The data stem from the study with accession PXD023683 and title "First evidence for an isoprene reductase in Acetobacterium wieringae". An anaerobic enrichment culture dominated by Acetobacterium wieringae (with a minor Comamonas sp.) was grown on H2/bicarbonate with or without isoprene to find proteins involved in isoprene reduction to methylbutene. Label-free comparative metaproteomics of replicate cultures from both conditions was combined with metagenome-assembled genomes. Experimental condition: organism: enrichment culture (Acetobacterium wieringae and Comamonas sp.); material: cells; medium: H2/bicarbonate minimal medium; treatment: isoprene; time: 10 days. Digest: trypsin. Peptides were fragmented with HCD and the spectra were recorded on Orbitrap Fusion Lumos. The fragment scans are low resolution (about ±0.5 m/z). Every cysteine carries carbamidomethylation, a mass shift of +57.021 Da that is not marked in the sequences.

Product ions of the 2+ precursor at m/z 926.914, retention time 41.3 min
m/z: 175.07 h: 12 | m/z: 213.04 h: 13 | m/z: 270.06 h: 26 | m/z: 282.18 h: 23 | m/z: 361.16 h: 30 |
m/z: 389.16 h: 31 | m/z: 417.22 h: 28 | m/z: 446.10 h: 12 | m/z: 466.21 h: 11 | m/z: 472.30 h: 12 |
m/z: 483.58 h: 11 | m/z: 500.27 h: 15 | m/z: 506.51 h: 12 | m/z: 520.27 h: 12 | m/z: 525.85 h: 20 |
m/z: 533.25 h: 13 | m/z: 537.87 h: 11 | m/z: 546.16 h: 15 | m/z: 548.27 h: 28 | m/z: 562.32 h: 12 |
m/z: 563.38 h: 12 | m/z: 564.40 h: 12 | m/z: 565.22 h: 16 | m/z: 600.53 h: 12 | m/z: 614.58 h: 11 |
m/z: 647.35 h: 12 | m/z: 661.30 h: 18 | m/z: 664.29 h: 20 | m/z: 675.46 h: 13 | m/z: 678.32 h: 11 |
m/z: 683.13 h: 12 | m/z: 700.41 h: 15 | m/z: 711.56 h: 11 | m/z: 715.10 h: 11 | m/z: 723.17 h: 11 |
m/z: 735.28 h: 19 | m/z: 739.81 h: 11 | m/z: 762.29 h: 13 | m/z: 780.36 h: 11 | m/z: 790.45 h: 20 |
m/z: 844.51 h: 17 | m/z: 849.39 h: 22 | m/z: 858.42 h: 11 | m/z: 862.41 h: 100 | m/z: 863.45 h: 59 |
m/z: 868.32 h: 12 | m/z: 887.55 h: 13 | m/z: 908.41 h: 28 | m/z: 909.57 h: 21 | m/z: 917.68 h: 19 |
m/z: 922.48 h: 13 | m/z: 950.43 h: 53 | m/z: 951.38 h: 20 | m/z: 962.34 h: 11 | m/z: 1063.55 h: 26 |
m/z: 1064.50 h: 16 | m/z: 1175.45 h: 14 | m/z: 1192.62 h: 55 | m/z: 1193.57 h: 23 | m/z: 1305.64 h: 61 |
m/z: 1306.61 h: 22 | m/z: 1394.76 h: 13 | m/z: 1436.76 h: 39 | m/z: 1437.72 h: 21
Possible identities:
- DPGFMLEITNAMGDGER (confident)
Monoisotopic mass: 1851.8131 Da
Intensity explained: 49%
Bond coverage: 13 of 16
Precursor neutral mass: 1851.813 Da
Explained peaks:
y1 175.07
b2 213.04
b3 270.06
y3 361.16
a4 389.16
b4 417.22
a5 520.27
y5 533.25
b5 548.27
b6 661.30
y6 664.29
y7 735.28
a7 762.29
b7 790.45
y8 849.39
y9 950.43
y9 isotope 951.38
y10 1063.55
y10 isotope 1064.50
y11 1192.62
y11 isotope 1193.57
y12 1305.64
y12 isotope 1306.61
y13 1436.76
y13 isotope 1437.72